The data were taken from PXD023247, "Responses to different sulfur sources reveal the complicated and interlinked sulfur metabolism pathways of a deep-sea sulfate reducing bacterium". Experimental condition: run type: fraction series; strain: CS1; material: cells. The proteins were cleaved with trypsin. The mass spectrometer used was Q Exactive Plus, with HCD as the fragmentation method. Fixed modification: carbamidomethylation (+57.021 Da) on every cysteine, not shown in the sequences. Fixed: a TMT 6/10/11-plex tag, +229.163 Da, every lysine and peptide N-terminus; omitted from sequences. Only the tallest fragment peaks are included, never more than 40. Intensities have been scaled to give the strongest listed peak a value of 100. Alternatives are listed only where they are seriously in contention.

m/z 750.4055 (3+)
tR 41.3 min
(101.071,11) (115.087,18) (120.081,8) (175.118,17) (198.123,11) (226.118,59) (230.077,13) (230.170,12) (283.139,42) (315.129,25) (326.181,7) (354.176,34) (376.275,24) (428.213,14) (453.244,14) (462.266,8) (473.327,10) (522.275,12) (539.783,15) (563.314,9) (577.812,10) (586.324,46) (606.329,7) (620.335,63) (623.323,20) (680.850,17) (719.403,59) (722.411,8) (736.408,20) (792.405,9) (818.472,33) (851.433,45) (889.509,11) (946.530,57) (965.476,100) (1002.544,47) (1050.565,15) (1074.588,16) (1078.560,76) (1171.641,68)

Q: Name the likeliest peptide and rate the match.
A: YETLDNLPQGAVVGTSSLR
How sure: firm

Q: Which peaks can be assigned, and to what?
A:
* 101.071 = Q immonium
* 175.118 = y1
* 198.123 = internal PQ-CO
* 226.118 = internal PQ
* 230.077 = internal DN
* 230.170 = tag ion
* 283.139 = internal PQG
* 354.176 = internal PQGA
* 453.244 = internal NLPQ
* 462.266 = y4
* 522.275 = b2
* 563.314 = y5
* 577.812 = y12-NH3²⁺
* 586.324 = y12²⁺
* 620.335 = y6
* 623.323 = b3
* 719.403 = y7
* 736.408 = b4
* 818.472 = y8
* 851.433 = b5
* 889.509 = y9
* 946.530 = y10
* 965.476 = b6
* 1050.565 = a7
* 1074.588 = y11
* 1078.560 = b7
* 1171.641 = y12

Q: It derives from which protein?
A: Porphobilinogen deaminase (hemC, A0A6P1ZGP4), residues 111 to 129.

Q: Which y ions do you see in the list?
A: y1, y4, y5, y6, y7, y8, y9, y10, y11 and y12.

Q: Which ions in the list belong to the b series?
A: b2, b3, b4, b5, b6 and b7.